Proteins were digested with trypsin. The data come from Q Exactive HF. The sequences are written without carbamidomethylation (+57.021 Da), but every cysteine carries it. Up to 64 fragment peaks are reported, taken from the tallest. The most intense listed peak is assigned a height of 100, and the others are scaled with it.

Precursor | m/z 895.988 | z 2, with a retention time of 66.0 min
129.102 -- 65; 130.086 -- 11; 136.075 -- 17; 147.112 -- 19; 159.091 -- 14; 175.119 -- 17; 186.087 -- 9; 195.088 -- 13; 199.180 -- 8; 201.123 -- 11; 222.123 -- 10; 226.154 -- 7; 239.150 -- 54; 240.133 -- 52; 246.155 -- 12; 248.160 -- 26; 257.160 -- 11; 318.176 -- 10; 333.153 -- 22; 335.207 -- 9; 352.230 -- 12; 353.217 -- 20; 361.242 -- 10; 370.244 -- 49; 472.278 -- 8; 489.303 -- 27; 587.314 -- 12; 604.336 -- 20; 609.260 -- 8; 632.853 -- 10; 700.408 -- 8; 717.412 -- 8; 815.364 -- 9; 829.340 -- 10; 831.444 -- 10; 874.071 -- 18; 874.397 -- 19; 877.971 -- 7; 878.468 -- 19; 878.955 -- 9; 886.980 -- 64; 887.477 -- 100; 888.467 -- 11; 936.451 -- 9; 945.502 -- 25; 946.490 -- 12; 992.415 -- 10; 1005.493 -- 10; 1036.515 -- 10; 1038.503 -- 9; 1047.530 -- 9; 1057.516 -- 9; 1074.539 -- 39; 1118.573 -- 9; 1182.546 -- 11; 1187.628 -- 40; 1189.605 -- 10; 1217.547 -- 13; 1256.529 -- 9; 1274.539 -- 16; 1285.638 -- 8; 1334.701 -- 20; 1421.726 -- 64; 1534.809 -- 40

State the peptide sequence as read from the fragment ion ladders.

The precursor, m/z 895.988 with charge state 2+, has neutral mass 1789.961 Da.

Here is the y series, read from the C-terminus and starting from water plus a proton (19.018):
y1 147.112: +128.094 = K
y2 248.160: +101.048 = T
y3 361.242: +113.082 = L/I
y4 489.303: +128.061 = Q
y6 717.412: +228.109 = a gap that may be D + L/I, or E + V, or M + P (this step gives no order)
y7 831.444: +114.032 = N
y8 945.502: +114.058 = N
y(n) 1334.701: +389.199 = an unassigned stretch
y(n) 1421.726: +87.025 = S
y(n) 1534.809: +113.083 = L/I
Going from the last y ion to the whole peptide (MH+): 256.16 = a gap that may be K + Q (this step gives no order)

The b-ion series, read from the N-terminus, with a start of 1.007 (one proton):
b2 257.160: +256.153 = a gap that may be K + Q (this step gives no order)
b3 370.244: +113.084 = L/I
b5 604.336: +234.092 = a gap that may be A + Y, or F + S, or H + P (this step gives no order)
b(n) 1074.539: +470.203 = an unassigned stretch
b(n) 1187.628: +113.089 = L/I

The complement of y 1334.701 lies 147.06 from b 604.336: F
The complement of y 945.502 lies 242.14 from b 604.336: a gap that may be E + L/I, or K + N (this step gives no order)
The complement of y 489.303 lies 115.05 from b 1187.628: D

These steps get as far as <gap 256.153>LSF<gap 242.14>NNLDQLTK, leaving the gaps open. Read L as L or I.

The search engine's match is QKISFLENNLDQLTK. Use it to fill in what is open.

256.153 Da is QK, whose residues add up to 256.154.
242.14 Da is LE, whose residues add up to 242.127.
The whole peptide comes to 1789.957 Da, against 1789.961 measured.

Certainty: very strong, 99%
Annotation:
ion	m/z
y1-H2O	129.102
y1-NH3	130.086
y1	147.112
internal IS	201.123
b2-H2O	239.150
b2-NH3	240.133
y2	248.160
b2	257.160
b3-H2O	352.230
b3-NH3	353.217
y3	361.242
b3	370.244
y4-NH3	472.278
y4	489.303
b5-NH3	587.314
b5	604.336
b6-NH3	700.408
y6	717.412
y7	831.444
precursor-H2O^2	886.980
precursor-NH3^2	887.477
y8	945.502
b9-NH3	1057.516
b9	1074.539
b10	1187.628
b11-NH3	1285.638
y11	1334.701
y12	1421.726
y13	1534.809